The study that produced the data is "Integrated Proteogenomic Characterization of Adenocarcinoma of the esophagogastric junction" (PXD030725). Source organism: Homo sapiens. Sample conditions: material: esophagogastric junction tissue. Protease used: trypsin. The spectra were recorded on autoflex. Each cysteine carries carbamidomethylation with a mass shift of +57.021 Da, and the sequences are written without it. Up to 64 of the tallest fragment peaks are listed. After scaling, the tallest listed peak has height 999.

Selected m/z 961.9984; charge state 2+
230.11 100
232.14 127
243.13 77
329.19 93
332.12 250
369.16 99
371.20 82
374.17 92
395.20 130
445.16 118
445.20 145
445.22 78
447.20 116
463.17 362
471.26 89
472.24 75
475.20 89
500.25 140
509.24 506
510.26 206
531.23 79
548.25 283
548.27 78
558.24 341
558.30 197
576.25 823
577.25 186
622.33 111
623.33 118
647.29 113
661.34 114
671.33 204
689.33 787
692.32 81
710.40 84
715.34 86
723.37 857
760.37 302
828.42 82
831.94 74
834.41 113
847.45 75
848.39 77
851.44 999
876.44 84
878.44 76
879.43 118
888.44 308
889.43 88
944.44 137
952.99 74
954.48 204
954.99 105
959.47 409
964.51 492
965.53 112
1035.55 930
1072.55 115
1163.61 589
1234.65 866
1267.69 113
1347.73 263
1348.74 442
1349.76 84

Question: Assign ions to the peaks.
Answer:
230.11	int(QT)
232.14	y(2)
332.12	b(3)
395.20	y(3)
445.16	b(4)-H2O
463.17	b(4)
509.24	y(4)
548.25	a(5)
558.24	b(5)-H2O
576.25	b(5)
622.33	y(5)
661.34	a(6)
671.33	b(6)-H2O
689.33	b(6)
723.37	y(6)
760.37	b(7)
831.94	y(15)++
834.41	y(7)-NH3
851.44	y(7)
888.44	b(8)
952.99	parent-H2O++
959.47	b(9)
964.51	y(8)
1035.55	y(9)
1072.55	b(10)
1163.61	y(10)
1234.65	y(11)
1347.73	y(12)

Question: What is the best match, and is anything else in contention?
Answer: EMAMLIAQALQTINYGR, 99%

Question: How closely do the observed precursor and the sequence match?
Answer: Calculated m/z: 961.9950; error: +3.6 ppm.

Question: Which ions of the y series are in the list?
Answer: y2, y3, y4, y5, y6, y7, y8, y9, y10, y11, y12 and y15.

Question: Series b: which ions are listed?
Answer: b3, b4, b5, b6, b7, b8, b9 and b10.

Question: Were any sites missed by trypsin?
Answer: No site was missed.